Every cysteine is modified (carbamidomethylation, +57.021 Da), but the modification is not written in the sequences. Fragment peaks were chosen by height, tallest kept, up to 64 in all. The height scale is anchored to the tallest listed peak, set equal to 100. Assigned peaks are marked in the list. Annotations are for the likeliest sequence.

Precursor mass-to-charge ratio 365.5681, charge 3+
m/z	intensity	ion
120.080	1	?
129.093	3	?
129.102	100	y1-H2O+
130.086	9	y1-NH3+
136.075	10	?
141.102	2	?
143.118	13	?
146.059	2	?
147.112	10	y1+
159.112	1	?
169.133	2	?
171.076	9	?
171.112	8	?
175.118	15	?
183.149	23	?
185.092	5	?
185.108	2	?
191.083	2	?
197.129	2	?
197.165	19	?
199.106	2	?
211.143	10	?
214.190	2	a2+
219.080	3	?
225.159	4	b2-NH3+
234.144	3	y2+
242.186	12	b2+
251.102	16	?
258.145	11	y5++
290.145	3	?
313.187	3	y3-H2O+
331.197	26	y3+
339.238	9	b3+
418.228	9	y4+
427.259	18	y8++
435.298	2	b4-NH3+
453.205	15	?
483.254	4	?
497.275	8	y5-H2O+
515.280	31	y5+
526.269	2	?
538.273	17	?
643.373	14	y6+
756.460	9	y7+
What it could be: {"KIPLKPSPSK": "secure, 99%"}
PTMs: none
Calculated mass: 1093.6859 Da
Intensity explained: 59%
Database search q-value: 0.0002
Observed mass: 1093.682 Da

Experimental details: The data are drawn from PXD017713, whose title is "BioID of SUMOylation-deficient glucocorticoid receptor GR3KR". Origin (species): Homo sapiens. Conditions of this sample: strain: Flp-In 293 T-REx; material: cells; genotype: BirA*-GR3KR SUMOylation-deficient glucocorticoid receptor (K277,293,703R), tetracycline-inducible; treatment: dexamethasone; time: 6 h; extract: Strep-Tactin biotin pull-down. The proteins had been digested by trypsin. Setup: LTQ Orbitrap Elite, HCD.